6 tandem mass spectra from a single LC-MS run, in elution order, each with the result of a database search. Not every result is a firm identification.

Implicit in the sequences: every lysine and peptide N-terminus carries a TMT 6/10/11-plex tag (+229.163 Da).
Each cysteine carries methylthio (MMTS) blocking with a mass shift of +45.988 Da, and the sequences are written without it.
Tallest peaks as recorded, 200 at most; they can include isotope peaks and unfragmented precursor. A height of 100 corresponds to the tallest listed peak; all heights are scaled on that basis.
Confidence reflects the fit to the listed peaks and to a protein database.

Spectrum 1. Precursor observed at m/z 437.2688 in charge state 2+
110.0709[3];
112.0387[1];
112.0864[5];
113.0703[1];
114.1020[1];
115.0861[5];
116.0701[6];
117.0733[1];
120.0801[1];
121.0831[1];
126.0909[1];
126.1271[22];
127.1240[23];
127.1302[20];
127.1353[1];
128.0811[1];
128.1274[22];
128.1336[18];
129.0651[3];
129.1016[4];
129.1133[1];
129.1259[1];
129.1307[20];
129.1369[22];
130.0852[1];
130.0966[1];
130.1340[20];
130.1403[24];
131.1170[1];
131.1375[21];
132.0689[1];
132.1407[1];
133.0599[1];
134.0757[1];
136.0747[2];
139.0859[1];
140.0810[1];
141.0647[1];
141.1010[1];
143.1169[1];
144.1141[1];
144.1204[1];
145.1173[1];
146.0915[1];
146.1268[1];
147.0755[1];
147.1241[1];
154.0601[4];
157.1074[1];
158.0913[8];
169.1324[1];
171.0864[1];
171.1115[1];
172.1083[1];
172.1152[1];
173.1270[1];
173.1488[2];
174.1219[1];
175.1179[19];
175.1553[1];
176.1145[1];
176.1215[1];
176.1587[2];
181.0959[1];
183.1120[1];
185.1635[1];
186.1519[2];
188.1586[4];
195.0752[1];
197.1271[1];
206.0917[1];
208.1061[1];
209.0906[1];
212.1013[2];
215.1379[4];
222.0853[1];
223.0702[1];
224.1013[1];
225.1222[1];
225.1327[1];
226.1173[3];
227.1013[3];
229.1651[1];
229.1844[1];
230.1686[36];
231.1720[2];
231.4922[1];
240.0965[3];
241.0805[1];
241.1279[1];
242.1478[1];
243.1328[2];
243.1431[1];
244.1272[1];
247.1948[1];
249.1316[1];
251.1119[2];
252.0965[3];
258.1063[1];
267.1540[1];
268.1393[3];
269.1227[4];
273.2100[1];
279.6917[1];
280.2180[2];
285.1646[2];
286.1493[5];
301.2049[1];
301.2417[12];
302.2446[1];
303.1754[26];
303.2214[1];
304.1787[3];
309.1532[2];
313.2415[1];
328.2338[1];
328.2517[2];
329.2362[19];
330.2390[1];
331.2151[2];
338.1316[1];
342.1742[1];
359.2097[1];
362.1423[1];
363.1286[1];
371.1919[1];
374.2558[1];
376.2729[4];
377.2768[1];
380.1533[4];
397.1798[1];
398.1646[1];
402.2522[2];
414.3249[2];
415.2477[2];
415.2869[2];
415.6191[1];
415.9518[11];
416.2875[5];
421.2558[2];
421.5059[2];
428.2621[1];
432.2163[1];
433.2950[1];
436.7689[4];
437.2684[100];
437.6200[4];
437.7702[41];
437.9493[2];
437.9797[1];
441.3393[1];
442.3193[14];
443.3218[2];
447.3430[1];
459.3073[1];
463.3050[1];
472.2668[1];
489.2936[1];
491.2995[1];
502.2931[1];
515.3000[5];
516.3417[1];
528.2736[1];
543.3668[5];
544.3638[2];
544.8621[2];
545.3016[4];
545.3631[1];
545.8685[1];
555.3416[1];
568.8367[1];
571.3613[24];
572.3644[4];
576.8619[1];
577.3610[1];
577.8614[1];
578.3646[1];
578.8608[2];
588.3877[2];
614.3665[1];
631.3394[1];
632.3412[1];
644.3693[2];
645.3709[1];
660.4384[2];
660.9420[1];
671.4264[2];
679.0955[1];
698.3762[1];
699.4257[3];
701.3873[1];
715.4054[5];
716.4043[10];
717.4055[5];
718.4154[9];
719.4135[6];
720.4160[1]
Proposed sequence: none found
Neutral mass: 872.523 Da

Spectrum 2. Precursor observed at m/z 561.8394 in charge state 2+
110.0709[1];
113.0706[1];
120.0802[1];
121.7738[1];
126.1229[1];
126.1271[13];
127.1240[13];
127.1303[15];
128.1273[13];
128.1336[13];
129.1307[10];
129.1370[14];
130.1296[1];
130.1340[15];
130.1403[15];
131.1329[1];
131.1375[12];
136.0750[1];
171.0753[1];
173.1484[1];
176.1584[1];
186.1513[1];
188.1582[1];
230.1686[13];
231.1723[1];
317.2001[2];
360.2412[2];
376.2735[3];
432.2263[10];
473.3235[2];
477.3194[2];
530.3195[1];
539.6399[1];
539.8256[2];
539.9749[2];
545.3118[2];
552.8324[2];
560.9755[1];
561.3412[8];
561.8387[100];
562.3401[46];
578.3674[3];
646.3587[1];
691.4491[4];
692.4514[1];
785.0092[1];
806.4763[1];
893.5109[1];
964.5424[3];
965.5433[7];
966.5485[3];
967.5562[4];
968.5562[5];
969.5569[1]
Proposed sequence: unknown
Neutral mass: 1121.664 Da

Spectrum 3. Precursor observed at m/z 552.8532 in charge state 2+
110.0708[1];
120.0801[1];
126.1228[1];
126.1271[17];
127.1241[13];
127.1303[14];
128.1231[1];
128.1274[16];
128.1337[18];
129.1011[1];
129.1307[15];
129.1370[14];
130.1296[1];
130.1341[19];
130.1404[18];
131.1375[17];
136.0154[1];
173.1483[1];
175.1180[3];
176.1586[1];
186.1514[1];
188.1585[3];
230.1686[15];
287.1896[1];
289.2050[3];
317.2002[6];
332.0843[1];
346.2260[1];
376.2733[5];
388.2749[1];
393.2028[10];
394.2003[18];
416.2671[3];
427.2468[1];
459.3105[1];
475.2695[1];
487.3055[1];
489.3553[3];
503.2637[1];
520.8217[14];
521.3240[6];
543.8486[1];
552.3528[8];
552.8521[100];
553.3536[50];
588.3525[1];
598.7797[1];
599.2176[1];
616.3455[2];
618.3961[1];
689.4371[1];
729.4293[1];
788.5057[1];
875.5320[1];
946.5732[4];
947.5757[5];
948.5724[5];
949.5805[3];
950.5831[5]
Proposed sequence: unidentified
Neutral mass: 1103.692 Da

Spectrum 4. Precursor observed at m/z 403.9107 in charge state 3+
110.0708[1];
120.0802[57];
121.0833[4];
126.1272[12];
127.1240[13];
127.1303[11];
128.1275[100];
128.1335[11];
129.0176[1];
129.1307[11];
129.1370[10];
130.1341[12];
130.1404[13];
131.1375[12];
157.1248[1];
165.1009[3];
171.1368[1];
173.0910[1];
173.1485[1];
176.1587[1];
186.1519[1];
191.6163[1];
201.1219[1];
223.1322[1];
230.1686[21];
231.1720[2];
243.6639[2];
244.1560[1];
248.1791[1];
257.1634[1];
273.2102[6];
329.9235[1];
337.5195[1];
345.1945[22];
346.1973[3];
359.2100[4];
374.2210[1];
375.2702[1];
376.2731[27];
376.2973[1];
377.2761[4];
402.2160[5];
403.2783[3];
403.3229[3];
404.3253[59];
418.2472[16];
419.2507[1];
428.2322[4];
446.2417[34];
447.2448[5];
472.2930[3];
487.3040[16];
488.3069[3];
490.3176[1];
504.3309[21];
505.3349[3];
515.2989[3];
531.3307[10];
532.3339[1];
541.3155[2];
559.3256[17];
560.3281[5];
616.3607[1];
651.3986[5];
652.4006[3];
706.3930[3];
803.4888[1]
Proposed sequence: no confident match
Neutral mass: 1208.710 Da

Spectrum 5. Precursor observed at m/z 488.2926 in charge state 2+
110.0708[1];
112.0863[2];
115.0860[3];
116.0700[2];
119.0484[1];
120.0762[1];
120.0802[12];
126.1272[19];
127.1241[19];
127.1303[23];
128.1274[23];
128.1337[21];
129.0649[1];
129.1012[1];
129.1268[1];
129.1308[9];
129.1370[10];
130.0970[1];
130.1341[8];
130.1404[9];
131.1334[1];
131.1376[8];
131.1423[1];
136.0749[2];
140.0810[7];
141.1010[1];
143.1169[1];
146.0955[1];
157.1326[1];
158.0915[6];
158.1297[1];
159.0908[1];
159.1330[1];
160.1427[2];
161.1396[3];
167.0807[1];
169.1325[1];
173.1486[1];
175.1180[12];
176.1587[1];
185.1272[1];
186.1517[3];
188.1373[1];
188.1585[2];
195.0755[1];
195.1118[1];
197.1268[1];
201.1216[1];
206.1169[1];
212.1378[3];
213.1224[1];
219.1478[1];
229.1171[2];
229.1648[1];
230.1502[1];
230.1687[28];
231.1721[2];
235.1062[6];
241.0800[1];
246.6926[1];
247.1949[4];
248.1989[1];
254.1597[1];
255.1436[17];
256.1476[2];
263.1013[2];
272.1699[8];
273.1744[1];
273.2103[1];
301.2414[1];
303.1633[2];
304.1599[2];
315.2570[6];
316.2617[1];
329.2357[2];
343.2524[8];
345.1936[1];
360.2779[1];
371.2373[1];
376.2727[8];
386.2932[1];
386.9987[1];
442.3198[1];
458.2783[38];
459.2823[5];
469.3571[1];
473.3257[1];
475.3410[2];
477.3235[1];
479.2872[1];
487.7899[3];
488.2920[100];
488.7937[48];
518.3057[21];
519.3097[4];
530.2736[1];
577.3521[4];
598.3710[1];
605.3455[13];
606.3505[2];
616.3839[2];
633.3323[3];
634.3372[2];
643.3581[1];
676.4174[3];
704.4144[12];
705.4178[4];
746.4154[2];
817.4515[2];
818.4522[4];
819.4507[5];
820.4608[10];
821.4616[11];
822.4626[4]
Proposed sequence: none found
Neutral mass: 974.571 Da

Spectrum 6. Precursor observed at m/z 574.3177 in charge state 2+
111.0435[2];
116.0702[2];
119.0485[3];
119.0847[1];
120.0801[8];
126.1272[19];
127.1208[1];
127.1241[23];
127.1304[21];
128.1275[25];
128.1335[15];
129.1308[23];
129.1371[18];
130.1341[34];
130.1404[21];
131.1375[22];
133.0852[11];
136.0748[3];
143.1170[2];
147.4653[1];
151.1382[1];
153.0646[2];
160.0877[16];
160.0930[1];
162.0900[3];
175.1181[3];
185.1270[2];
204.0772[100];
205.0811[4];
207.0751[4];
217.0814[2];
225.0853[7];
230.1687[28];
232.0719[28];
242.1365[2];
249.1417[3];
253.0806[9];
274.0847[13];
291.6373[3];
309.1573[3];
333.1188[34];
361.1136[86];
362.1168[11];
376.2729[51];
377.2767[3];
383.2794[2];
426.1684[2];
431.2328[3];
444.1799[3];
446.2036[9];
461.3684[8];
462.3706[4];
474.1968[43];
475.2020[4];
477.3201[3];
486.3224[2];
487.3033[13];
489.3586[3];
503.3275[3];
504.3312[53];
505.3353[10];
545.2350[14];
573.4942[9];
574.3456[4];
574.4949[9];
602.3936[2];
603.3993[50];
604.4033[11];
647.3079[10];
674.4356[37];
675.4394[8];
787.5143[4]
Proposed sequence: no confident match
Neutral mass: 1146.621 Da

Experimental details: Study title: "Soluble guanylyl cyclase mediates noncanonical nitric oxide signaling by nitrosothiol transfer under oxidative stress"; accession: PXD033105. The study covers Mus musculus and Rattus norvegicus. The peptides come from proteins digested with trypsin. The data come from Q Exactive HF.